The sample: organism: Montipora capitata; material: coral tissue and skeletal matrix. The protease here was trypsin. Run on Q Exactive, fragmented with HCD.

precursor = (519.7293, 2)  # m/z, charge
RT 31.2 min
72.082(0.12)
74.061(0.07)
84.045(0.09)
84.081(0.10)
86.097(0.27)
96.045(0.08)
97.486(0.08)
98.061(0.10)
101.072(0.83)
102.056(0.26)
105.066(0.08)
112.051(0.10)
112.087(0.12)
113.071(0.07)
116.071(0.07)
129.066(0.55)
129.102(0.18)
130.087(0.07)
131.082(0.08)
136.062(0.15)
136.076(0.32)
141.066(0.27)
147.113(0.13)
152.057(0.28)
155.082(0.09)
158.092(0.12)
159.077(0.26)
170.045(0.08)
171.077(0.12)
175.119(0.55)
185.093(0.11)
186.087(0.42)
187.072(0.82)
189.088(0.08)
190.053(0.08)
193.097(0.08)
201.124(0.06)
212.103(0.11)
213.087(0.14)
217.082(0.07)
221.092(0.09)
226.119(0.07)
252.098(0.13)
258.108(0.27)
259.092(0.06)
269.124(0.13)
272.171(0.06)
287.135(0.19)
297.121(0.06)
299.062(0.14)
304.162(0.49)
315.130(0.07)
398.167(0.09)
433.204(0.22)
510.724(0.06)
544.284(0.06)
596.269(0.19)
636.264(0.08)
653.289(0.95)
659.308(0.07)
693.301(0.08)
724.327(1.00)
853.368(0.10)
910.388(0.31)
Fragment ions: 175.119 -> y1 +R; 304.162 -> y2 +E; 433.204 -> y3 +E; 596.269 -> y4 +Y; 653.289 -> y5 +G; 724.327 -> y6 +A; 853.368 -> y7 +E; 910.388 -> y8 +G; 129.066 -> b2 +GA; 186.087 -> b3 +G; 315.130 -> b4 +E; 287.135 -> y2-NH3; 636.264 -> y5-NH3; 297.121 -> b4-H2O; 101.072 -> a2; 158.092 -> a3; 510.724 -> precursor-H2O²⁺; 159.077 -> int. GE-CO; 187.072 -> int. GE; 193.097 -> int. GY-CO; 221.092 -> int. GY; 258.108 -> int. AGE; 259.092 -> int. EE; 84.045 -> immonium E-H2O; 102.056 -> immonium E; 112.087 -> immonium R-NH3; 136.076 -> immonium Y
Peptide candidates:
* GAGEAGYEER, probability 0.99
Formula: C42H63N13O18
Theoretical neutral mass: 1037.4414 Da
Precursor error: +2.5 ppm
Bond coverage: 8 of 9
Observed mass: 1037.444 Da